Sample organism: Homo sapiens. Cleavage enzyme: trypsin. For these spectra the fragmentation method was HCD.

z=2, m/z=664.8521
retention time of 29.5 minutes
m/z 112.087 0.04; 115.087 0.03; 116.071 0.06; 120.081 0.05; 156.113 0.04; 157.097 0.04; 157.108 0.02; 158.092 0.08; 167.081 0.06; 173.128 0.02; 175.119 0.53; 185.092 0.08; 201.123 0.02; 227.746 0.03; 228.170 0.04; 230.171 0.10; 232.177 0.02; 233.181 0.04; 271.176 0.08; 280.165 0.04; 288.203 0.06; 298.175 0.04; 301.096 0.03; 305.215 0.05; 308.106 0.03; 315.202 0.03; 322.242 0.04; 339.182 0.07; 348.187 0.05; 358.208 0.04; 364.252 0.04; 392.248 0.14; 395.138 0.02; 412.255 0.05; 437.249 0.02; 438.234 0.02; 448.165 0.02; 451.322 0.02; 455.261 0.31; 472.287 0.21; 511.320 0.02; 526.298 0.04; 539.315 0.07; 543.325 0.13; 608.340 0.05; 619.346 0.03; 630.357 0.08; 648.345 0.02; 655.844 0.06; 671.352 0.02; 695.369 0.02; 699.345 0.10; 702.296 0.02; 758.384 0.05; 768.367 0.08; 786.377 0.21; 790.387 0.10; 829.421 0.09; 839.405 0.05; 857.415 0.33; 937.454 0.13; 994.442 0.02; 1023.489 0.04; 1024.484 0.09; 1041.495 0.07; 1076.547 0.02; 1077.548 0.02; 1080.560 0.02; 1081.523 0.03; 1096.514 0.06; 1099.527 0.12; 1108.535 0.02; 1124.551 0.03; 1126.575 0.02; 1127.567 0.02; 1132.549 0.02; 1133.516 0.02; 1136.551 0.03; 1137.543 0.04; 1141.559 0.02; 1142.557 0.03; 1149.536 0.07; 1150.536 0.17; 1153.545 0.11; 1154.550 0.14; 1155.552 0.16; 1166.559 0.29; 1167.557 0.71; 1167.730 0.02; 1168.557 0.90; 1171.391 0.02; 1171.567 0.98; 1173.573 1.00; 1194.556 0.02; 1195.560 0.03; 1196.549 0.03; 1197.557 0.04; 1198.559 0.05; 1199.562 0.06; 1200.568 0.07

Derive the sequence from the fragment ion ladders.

The precursor ion (m/z 664.8521, charge 2+) has a neutral mass of 1327.690 Da.

y ions: C-terminus first, starting mass water plus a proton (19.018):
y1 175.119: +156.101 = R
y2 288.203: +113.084 = L/I
y4 472.287: +184.084 = a gap that fits P + S (order open)
y5 543.325: +71.038 = A
y6 630.357: +87.032 = S
y7 790.387: +160.030 = C(+57.02)
y8 937.454: +147.067 = F
Between the last y ion and the whole peptide (MH+): 391.24 = S with the terminal +304.21

Take a proton (1.007) as the start and read the b series from the N-terminus:
b1 392.248: +391.241 = S with the terminal +304.21
b2 539.315: +147.067 = F
b3 699.345: +160.030 = C(+57.02)
b4 786.377: +87.032 = S
b5 857.415: +71.038 = A
b7 1041.495: +184.080 = a gap that fits P + S (order open)
(MH+ - H2O) less the final b ion: 269.19 = a gap that fits L/I + R (order open)

From these steps alone: [TMTpro]-SFC[Carbamidomethyl]SA[gap 184.080]LR. Any L could be I.

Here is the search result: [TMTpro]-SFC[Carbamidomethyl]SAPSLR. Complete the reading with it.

Gap 184.080 -> PS (184.085)
Peptide mass: 1327.688 Da (calculated).

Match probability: 99%
What each peak is: 175.12 (y1), 857.42 (b5), 455.26 (y4-NH3), 472.29 (y4), 786.38 (b4), 392.25 (b1), 543.33 (y5), 937.45 (y8), 790.39 (y7), 699.35 (b3), 829.42 (a5), 630.36 (y6), 271.18 (y2-NH3), 768.37 (b4-H2O), 158.09 (y1-NH3), 1041.50 (b7), 539.32 (b2), 655.84 (precursor-H2O(2+)), 288.20 (y2), 839.41 (b5-H2O), 758.38 (a4), 305.22 (tag ion), 120.08 (imm. F), 280.17 (int. PSL-H2O), 298.18 (int. PSL), 112.09 (imm. R-NH3), 358.21 (y3-NH3), 364.25 (a1), 1023.49 (b7-H2O), 526.30 (y5-NH3), 511.32 (a2), 671.35 (a3), 157.11 (y1-H2O), 395.14 (int. FC[Carbamidomethyl]S)